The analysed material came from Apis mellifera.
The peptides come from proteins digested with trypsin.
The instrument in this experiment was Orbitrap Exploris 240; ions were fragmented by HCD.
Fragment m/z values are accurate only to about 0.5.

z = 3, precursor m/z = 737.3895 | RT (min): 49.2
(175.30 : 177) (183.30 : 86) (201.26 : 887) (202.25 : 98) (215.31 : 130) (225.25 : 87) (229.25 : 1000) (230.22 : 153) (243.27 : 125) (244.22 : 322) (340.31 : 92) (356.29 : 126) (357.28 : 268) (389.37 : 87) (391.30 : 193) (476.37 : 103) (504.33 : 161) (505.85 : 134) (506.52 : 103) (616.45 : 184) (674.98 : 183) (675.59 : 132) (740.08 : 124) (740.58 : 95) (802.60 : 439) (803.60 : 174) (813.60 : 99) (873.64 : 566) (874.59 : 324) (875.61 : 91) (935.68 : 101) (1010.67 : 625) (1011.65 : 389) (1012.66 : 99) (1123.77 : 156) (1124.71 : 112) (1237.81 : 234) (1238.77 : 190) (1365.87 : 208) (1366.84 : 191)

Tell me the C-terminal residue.
It is arginine (R).

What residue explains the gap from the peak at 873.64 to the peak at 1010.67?
The spacing of 137.03 matches histidine (H), whose residue mass is 137.06.

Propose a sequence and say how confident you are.
VELDQFIQNLHAGENTIIR, probability 99%

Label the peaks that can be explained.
{"175.30": "y1", "201.26": "a2", "229.25": "b2", "505.85": "y9++", "616.45": "y5", "740.08": "y13++", "802.60": "y7", "803.60": "y7 isotope", "813.60": "y14++", "873.64": "y8", "874.59": "y8 isotope", "1010.67": "y9", "1011.65": "y9 isotope", "1123.77": "y10", "1124.71": "y10 isotope", "1237.81": "y11", "1238.77": "y11 isotope", "1365.87": "y12", "1366.84": "y12 isotope"}